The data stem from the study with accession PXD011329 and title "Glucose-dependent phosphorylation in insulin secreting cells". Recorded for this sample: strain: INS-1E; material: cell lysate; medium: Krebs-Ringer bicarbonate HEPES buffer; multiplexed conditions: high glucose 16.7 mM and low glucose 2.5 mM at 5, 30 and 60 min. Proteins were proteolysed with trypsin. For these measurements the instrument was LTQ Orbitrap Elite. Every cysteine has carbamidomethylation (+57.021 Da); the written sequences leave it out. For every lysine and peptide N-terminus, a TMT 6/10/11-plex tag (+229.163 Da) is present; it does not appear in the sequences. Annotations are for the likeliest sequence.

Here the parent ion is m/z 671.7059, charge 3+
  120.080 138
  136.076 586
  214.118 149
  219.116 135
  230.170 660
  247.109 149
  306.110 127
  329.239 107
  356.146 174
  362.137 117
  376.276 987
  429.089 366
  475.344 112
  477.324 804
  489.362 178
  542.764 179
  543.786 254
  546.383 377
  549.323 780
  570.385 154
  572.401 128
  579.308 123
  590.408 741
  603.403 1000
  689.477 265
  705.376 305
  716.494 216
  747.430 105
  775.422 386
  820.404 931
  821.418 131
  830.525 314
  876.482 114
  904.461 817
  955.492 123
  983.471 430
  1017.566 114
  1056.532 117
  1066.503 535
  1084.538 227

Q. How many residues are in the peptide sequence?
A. It contains 14 residues.

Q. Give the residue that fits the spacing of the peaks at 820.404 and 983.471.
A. Between the peaks lies a gap of 163.067, matching tyrosine (Y), for which the residue mass is 163.063.

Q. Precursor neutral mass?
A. Using (m/z − 1.00728) × 3, the mass is 2012.096 Da.

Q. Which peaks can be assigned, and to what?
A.
- 120.080: imm(F)
- 136.076: imm(Y)
- 214.118: int VN
- 230.170: cleaved tag
- 329.239: b1
- 376.276: y1
- 489.362: y2
- 546.383: y3
- 603.403: y4
- 705.376: b4
- 716.494: y5
- 820.404: b5
- 830.525: y6
- 983.471: b6
- 1066.503: b7-H2O

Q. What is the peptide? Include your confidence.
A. VNFDDYTVNLGGLK (confidence 99%)